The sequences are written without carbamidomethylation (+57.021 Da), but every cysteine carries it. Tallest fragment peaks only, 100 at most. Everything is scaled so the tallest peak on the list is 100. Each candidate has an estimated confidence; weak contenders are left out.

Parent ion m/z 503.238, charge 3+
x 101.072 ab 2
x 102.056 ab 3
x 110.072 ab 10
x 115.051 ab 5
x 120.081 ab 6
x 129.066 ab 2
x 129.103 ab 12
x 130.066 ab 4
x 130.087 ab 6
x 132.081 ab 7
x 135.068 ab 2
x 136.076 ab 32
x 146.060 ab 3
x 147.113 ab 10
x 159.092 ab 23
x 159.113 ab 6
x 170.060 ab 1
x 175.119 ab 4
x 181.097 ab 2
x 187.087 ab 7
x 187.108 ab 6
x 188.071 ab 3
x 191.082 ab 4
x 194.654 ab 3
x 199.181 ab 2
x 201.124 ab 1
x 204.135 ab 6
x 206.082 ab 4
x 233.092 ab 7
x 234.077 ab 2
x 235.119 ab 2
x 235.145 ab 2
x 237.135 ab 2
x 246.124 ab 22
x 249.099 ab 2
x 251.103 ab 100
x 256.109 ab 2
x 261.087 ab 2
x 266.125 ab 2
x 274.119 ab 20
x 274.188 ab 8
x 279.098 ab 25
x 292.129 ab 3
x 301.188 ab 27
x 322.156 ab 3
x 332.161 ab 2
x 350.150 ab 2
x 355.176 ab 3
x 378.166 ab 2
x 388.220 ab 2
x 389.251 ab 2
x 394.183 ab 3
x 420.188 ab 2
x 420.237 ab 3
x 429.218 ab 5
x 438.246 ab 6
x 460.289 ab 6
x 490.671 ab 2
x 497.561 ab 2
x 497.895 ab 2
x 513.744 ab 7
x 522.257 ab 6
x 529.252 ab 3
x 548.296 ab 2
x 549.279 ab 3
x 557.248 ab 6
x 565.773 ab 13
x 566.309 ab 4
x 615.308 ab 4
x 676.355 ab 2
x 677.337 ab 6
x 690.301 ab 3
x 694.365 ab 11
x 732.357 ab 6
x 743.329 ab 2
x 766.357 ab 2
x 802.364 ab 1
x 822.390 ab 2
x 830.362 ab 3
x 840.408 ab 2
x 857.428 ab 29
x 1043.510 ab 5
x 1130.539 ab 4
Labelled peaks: [(147.113, "y1"), (204.135, "y2"), (301.188, "y3"), (438.246, "y4"), (566.309, "y5"), (694.365, "y6"), (857.428, "y7"), (429.218, "y7²⁺"), (1043.510, "y8"), (522.257, "y8²⁺"), (1130.539, "y9"), (565.773, "y9²⁺"), (615.308, "y10²⁺"), (279.098, "b2"), (378.166, "b3"), (129.103, "y1-H2O"), (130.087, "y1-NH3"), (187.108, "y2-NH3"), (420.237, "y4-H2O"), (549.279, "y5-NH3"), (677.337, "y6-NH3"), (840.408, "y7-NH3"), (513.744, "y8-NH3²⁺"), (261.087, "b2-H2O"), (251.103, "a2"), (497.561, "prec-NH3³⁺"), (235.119, "HP internal"), (246.124, "SW-CO internal"), (256.109, "SW-H2O internal"), (266.125, "QH internal"), (274.119, "SW internal"), (292.129, "YQ internal"), (322.156, "WY-CO internal"), (350.150, "WY internal"), (394.183, "QQH internal"), (420.188, "YQQ internal"), (557.248, "YQQH internal"), (101.072, "immonium Q"), (110.072, "immonium H"), (136.076, "immonium Y"), (159.092, "immonium W"), (497.895, "prec-NH3³⁺ M+1")]
Candidate sequences: {"N[Deamidated]YVSWYQQHPGK": "99%"}
Modified residues: deamidation on N1; Molecular formula: C70H94N18O20; Matched intensity: 77%; Observed mass: 1506.692 Da; Order not fixed by the main ion series: N1-Y2

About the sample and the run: The biological material was derived from Homo sapiens. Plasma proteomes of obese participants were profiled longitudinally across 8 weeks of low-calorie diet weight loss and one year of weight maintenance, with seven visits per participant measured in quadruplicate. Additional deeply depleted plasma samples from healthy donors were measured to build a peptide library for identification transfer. Experimental condition: material: blood plasma; clinical group: obesity; extract: undepleted plasma digest. Spectra were acquired by HCD fragmentation.